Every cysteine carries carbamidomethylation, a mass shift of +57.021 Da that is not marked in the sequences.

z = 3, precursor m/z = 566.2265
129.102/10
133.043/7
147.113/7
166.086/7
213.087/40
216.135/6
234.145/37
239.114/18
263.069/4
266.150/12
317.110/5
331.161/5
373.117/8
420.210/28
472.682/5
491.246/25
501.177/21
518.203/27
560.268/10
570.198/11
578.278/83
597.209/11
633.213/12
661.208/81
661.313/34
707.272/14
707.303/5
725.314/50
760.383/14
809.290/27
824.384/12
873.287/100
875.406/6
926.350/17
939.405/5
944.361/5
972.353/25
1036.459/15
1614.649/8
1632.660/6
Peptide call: THDM(ox)CPDVM(ox)SAGESK 99%
PTMs: oxidation on M4 and oxidation on M9
Elemental formula: C65H105N19O28S3
Monoisotopic mass: 1695.6539 Da
Precursor error: +2.2 ppm
Matched intensity: 86%
Bond coverage: 11 of 14
Measured neutral mass: 1695.658 Da
Peaks accounted for:
y1-H2O	129.102
imm. C(cam)	133.043
y1	147.113
internal PD	213.087
y2-H2O	216.135
y2	234.145
b2	239.114
internal DM(ox)	263.069
internal CPD	373.117
y4	420.210
y5	491.246
b4	501.177
y6-H2O	560.268
y6	578.278
b5-CH4SO	597.209
a5	633.213
b5	661.208
y7-CH4SO	661.313
y7-H2O	707.303
y7	725.314
y8-CH4SO	760.383
b7-CH4SO	809.290
y8	824.384
b7	873.287
y9-CH4SO	875.406
y9	939.405
a8	944.361
b8	972.353
y10	1036.459

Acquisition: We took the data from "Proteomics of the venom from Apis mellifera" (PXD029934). The sample was taken from Apis mellifera. Experimental condition: material: crude venom. Enzyme: trypsin. The measurements were made on Q Exactive HF-X.